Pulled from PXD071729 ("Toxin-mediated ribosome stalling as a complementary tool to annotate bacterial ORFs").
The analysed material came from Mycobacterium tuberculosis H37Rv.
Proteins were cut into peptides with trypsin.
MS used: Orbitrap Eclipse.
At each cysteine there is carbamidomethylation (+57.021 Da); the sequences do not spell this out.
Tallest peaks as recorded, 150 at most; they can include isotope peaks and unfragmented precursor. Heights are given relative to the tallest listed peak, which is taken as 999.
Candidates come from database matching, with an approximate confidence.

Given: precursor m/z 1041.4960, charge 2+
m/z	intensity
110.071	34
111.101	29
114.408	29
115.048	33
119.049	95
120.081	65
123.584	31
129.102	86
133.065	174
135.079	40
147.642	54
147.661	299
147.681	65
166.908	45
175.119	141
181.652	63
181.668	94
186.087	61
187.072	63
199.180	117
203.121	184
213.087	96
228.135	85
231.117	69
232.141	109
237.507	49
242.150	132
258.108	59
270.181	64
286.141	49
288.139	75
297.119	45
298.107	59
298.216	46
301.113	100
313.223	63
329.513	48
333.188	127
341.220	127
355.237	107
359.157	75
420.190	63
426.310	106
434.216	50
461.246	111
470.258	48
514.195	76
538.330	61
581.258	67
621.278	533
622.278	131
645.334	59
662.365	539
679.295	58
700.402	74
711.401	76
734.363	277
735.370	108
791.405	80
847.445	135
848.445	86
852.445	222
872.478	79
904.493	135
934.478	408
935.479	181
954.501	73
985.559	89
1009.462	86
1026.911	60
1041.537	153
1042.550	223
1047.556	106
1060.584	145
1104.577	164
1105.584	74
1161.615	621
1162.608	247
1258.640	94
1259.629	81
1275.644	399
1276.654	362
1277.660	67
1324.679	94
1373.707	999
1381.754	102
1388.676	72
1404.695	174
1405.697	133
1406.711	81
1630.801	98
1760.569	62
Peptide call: MVGENFENGGLSLICQTGR (0.99)
Calculated mass: 2080.9670 Da; Intensity explained: 46%; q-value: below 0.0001; Protein match: L-gulono-1,4-lactone dehydrogenase (Rv1771, P9WIT3); Protein positions: 240-258; Taxon: Mycobacterium tuberculosis; Observed mass: 2080.977 Da; Stretches of unproven order: M1-V2, E4-F6
Identified fragments:
175.119	y(1)
232.141	y(2)
333.188	y(3)
461.246	y(4)
621.278	y(5)
734.363	y(6)
847.445	y(7)
934.478	y(8)
1047.556	y(9)
1104.577	y(10)
1161.615	y(11)
1275.644	y(12)
1404.695	y(13)
231.117	b(2)
288.139	b(3)
514.195	b(5)-NH3
203.121	a(2)
228.135	int. GGL
286.141	int. VGE
301.113	int. GEN
120.081	imm. F
622.278	y(5) 13C
735.370	y(6) 13C
848.445	y(7) 13C
935.479	y(8) 13C
1105.584	y(10) 13C
1162.608	y(11) 13C
1276.654	y(12) 13C
1277.660	y(12) 13C2
1405.697	y(13) 13C
1406.711	y(13) 13C2